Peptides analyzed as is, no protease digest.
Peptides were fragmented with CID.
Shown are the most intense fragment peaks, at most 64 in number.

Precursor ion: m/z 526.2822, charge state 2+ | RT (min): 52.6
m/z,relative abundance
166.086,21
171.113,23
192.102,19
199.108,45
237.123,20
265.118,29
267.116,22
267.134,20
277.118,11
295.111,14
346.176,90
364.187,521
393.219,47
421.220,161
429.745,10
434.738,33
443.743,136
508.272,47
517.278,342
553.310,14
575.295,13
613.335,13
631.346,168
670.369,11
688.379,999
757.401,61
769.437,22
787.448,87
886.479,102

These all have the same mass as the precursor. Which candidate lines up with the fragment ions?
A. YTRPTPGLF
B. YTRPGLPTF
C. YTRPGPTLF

The answer is B. How many b and y ions does each candidate match? 7 for A, 12 for B and 8 for C.

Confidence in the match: high, 99%
Identified fragments: 688.379 b(6); 364.187 y(3); 517.278 p-H2O++; 631.346 y(6); 421.220 b(3); 443.743 b(8)++; 886.479 b(8); 346.176 y(3)-H2O; 787.448 y(7); 393.219 b(7)++; 199.108 internal PT; 434.738 b(8)-H2O++; 265.118 b(2); 171.113 internal GL; 769.437 y(7)-H2O; 166.086 y(1); 267.134 y(2); 237.123 a(2); 613.335 y(6)-H2O; 575.295 b(5); 670.369 b(6)-H2O